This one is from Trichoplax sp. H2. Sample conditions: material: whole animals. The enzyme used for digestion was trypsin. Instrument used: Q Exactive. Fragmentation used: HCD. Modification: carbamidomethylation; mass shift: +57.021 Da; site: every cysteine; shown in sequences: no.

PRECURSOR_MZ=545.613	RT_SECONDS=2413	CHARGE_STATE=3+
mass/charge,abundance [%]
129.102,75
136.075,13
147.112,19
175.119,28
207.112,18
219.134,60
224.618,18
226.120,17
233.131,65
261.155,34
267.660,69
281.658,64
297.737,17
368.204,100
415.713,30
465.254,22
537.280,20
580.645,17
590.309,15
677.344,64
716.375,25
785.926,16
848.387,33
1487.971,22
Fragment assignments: 147.112 y1; 261.155 y2; 590.309 y5; 677.344 y6; 368.204 b3; 465.254 b4; 233.131 b4++; 281.658 b5++; 716.375 b7; 415.713 b8++; 129.102 y1-H2O; 224.618 b4-NH3++
ID: PRNPPPGNQSSIENK, high, 99%
Modifications: none
Backbone bonds with an ion: 9 of 14
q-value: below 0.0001
Protein: SWI/SNF-related matrix-associated actin-dependent regulator of chromatin subfamily A member 5 (TRIADDRAFT_60972, B3S9N7)
Residues: 2-16
Order not shown by the fragments: P1-N3, P6-G7, S11-E13